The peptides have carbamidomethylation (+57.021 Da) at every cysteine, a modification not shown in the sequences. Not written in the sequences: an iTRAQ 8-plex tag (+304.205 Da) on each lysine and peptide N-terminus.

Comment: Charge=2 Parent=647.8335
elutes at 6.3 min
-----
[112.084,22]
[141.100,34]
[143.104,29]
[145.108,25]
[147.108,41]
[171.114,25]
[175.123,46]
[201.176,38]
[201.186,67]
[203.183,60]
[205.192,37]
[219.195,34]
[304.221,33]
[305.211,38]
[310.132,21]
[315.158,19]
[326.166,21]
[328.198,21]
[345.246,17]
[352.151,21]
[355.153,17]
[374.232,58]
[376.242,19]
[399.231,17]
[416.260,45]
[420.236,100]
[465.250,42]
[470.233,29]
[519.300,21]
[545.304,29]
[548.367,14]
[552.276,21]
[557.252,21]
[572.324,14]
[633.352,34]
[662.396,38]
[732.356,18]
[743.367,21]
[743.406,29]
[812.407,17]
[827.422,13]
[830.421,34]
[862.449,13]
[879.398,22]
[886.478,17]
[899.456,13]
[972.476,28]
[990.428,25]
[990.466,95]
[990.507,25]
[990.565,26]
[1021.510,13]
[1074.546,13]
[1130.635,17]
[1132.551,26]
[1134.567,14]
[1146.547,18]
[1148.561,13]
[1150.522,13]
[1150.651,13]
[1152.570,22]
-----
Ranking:
* CSPTEAAVR [secure]
PTMs: only the fixed ones
Formula: C46[13C]7H91N16[15N]O18S
Theoretical neutral mass: 1293.6654 Da
Mass error: -10.0 ppm
Share of listed intensity explained: 18%
Cleavages seen: 5 of 8
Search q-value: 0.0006
Protein's organism: Rattus norvegicus
Neutral mass: 1293.652 Da
Order not fixed by the main ion series: P3-T4, V8-R9
Explained peaks: y(4) (416.26) | b(1) (465.25) | tag ion (305.21) | y(8) (830.42) | y(5) (545.30) | y(7) (743.41) | y(3)-17 (328.20) | b(2) (552.28) | b(4)-18 (732.36) | y(4)-17 (399.23) | b(7) (1021.51)

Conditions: Source species: Rattus norvegicus. Recorded for this sample: strain: Sprague-Dawley; material: whole brain tissue; time: 24 h after surgery; mixed groups: cecal ligation and puncture sepsis and sham surgery. The proteins underwent trypsin digestion. Measured on TripleTOF 5600.